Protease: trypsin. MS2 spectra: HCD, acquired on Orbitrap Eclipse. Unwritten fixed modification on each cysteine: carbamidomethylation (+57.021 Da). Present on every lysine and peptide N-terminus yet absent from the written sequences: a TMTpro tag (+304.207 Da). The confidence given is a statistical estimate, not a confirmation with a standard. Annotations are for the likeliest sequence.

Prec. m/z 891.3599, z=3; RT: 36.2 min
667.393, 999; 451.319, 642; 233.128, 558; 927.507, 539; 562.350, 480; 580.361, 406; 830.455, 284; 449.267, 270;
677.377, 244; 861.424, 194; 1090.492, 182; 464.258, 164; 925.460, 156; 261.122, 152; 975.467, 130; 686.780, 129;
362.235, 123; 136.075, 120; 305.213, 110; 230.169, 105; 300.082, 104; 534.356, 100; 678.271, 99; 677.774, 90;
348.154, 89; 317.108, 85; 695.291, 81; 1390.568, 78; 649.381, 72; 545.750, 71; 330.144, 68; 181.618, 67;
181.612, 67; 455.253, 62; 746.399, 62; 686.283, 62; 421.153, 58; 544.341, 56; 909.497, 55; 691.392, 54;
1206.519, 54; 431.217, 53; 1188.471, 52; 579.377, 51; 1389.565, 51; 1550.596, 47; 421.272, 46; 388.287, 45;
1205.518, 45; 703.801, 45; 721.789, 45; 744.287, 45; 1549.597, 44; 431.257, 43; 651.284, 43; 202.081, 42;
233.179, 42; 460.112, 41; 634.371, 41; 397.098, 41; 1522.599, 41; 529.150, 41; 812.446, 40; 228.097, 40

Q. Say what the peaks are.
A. y3 at 667.393; y1 at 451.319; internal PY-CO at 233.128; y5 at 927.507; b3 at 562.350; y2 at 580.361; y4 at 830.455; b2 at 449.267; b4 at 677.377; b6-H3PO4 at 861.424; b8-H3PO4 at 1090.492; y5 2+ at 464.258; internal PY at 261.122; b7-H3PO4 at 975.467; b1 at 362.235; imm Y at 136.075; intact tag at 305.213; a3 at 534.356; internal PYS at 348.154; y3-H2O at 649.381; internal PYS-H2O at 330.144; y5-H2O 2+ at 455.253; b5-H3PO4 at 746.399; internal CPY at 421.153; b3-H2O at 544.341; y5-H2O at 909.497; b9-H3PO4 isotope at 1206.519; b8 at 1188.471; a2 at 421.272; b9-H3PO4 at 1205.518; b2-H2O at 431.257; y4-H2O at 812.446

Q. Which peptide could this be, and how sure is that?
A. GSLDS[Phospho]DNDDS[Phospho]DCPYSEK (0.99)

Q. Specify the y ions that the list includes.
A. y1, y2, y3, y4 and y5.

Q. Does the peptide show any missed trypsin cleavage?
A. There are none.

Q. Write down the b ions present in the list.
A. b1, b2, b3, b4 and b8.